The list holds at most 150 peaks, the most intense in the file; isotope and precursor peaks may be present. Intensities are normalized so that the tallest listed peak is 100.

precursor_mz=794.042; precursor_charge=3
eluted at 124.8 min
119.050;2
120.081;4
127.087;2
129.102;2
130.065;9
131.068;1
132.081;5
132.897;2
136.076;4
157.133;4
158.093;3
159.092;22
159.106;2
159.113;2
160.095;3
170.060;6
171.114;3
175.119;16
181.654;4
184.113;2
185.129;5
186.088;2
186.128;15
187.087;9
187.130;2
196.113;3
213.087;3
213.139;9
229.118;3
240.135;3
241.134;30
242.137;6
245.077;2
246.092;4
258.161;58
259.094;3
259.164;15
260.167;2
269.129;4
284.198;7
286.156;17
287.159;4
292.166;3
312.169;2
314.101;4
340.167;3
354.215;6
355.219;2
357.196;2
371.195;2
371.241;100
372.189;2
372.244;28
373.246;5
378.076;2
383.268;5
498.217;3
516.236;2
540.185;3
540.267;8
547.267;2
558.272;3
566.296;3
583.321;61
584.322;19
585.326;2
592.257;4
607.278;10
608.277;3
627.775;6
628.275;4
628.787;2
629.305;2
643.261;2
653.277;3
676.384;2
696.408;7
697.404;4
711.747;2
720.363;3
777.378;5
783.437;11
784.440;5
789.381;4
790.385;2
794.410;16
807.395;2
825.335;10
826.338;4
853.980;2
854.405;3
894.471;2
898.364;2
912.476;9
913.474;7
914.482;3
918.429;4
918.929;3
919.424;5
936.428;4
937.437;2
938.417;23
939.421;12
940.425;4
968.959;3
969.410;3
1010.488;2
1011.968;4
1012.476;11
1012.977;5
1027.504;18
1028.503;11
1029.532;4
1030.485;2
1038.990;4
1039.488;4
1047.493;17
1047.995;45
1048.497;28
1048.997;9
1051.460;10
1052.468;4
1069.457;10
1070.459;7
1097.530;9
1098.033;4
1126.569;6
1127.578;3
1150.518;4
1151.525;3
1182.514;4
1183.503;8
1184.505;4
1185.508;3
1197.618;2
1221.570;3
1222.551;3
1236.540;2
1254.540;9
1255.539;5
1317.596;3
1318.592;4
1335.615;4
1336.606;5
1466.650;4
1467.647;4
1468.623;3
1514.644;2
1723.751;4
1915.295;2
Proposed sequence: WVASVEELMNAVDESIPDPVR with an aluminium ion in place of three protons (+23.958 Da) (unlocalised) (prob. 0.90)
Precursor neutral mass: 2379.104 Da
Matched peaks: y(3) (371.24), y(5) (583.32), a(2) (258.16), y(19)(2+) (1048.00), y(3)+i (372.24), y(19)(2+)+i (1048.50), b(8) (938.42), immonium W (159.09), y(5)+i (584.32), y(9) (1027.50), b(2) (286.16), y(1) (175.12), a(2)+i (259.16), b(8)+i (939.42), y(9)+i (1028.50), y(18)(2+) (1012.48), y(7) (783.44), b(9)-H2O (1051.46), b(7) (825.34), b(9) (1069.46), y(19)(2+)+2i (1049.00), y(20)(2+) (1097.53), y(8) (912.48), b(11) (1254.54), b(10) (1183.50), b(9)+i (1070.46), y(8)+i (913.47), y(6) (696.41), y(3)-NH3 (354.22), y(10) (1126.57), y(18)(2+)+i (1012.98), y(7)+i (784.44), b(11)+i (1255.54), b(12)-NH3 (1336.61), y(16)(2+) (919.42), y(3)+2i (373.25), internal-MN (246.09), y(19)-H2O(2+) (1038.99), b(10)+i (1184.51), b(9)-H2O+i (1052.47), b(12)-H2O (1335.62), y(20)(2+)+i (1098.03), b(7)+i (826.34), y(19)-H2O(2+)+i (1039.49), b(2)+i (287.16), b(8)+2i (940.43), y(5)-NH3 (566.30), y(5)(2+) (292.17), y(8)+2i (914.48), y(10)+i (1127.58), y(17)(2+) (968.96), immonium W+i (160.10), b(13) (1468.62), b(10)+2i (1185.51), internal-VA (171.11), internal-PD (213.09), y(1)-NH3 (158.09), b(11)-H2O (1236.54), y(8)-H2O (894.47), y(9)-NH3 (1010.49), b(3) (357.20), y(11) (1197.62), internal-NA (186.09), y(5)+2i (585.33), internal-DE (245.08), a(2)+2i (260.17), y(3)-NH3+i (355.22)

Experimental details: Source species: Mycobacterium tuberculosis H37Rv. Protease: trypsin. The experiment used Orbitrap Eclipse as its mass spectrometer.